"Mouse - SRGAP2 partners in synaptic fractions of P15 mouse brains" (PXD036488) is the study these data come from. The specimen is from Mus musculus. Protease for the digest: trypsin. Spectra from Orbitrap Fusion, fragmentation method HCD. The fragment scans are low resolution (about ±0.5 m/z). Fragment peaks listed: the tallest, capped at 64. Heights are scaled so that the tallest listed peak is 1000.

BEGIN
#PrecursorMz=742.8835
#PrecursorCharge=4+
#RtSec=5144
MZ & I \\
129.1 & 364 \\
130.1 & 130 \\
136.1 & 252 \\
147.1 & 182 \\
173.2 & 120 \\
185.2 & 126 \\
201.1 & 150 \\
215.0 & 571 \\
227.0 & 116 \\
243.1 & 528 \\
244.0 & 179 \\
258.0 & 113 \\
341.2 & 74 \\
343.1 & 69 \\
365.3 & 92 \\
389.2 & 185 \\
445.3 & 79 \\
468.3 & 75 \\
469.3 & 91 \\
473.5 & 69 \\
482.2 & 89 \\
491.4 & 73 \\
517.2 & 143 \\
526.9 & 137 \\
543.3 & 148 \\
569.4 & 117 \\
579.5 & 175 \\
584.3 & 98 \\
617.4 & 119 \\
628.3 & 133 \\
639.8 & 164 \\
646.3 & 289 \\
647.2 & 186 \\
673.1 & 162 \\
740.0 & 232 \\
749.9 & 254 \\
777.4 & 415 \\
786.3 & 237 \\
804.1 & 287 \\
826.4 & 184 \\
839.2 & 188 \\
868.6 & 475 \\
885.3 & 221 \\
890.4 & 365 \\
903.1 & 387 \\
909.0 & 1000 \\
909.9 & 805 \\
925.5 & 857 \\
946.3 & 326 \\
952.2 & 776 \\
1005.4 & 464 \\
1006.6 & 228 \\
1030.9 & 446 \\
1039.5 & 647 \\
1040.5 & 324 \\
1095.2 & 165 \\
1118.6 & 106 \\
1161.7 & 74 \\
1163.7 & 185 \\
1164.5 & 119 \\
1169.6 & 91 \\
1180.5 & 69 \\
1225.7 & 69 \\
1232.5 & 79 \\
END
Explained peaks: 147.1 y1 +K, 389.2 y3 +LE, 517.2 y4 +Q, 646.3 y5 +E, 777.4 y6 +M, 890.4 y7 +L, 1005.4 y8 +D, 1118.6 y9 +L, 1232.5 y10 +N, 1030.9 y17²⁺, 1095.2 y18²⁺ +E, 1163.7 y19²⁺ +H, 909.0 y23³⁺, 952.2 y24³⁺ +E, 243.1 b2 +IE, 201.1 b4²⁺ +AS, 639.8 b11²⁺, 804.1 b14²⁺ +LTN, 868.6 b15²⁺ +E, 579.5 b15³⁺, 925.5 b16²⁺ +N, 1039.5 b18²⁺ +LD, 1161.7 b20²⁺ +LM, 129.1 y1-H2O, 628.3 y5-H2O, 215.0 a2, 1006.6 y8 isotope
Assignment: IEASLQHEITRLTNENLDLMEQLEK at M+1 [near certain, 99%]
Modified residues: none
Elemental formula: C126H211N35O45S
Calculated mass: 2966.5019 Da
Share of listed intensity explained: 60%
From protein: Unconventional myosin-Va (Myo5a, D3Z4J3)
Residues: 1397-1421
Order taken from the database: A3-S4, L5-Q6, I9-R11, L12-N14, L23-E24